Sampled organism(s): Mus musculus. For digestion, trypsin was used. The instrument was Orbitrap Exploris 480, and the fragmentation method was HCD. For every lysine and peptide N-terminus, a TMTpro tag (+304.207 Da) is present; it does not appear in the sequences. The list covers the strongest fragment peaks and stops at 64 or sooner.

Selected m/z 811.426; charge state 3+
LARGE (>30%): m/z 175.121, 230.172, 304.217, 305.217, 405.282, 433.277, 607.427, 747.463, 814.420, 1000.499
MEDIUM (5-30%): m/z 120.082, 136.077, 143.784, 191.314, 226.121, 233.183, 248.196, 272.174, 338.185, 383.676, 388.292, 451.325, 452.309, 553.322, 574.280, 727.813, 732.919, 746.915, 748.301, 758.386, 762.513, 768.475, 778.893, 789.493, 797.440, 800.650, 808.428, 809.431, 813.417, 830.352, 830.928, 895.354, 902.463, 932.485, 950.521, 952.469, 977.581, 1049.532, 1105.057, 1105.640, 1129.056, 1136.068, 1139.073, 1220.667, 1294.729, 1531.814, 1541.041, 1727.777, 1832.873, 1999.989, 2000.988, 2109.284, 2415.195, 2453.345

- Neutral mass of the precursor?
  2431.256 Da = 3 × (m/z − 1.00728).

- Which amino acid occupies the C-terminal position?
  Arginine, symbol R.

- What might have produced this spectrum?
    QPQDEFYDQASPDKR | 99%

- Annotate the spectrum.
  * 120.082 = imm F
* 136.077 = imm Y
* 175.121 = y1
* 304.217 = y2 2+
* 305.217 = tag ion
* 405.282 = a1
* 433.277 = b1
* 553.322 = y7 2+
* 607.427 = y2
* 902.463 = b5
* 977.581 = y6
* 1000.499 = y14 2+
* 1049.532 = b6
* 1105.640 = y7
* 1220.667 = y8
* 1999.989 = y14
* 2000.988 = y14 M+1

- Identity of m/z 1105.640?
  At m/z 1105.640: y7, corresponding to the last 7 residues (QASPDKR), charge 1+.

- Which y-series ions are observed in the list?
  y1, y2, y6, y7, y8 and y14.

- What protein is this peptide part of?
  Protocadherin 9 (Pcdh9, F8VPK8), residues 1088 to 1102.

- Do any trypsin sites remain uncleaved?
  Yes; the enzyme missed 1, after K14.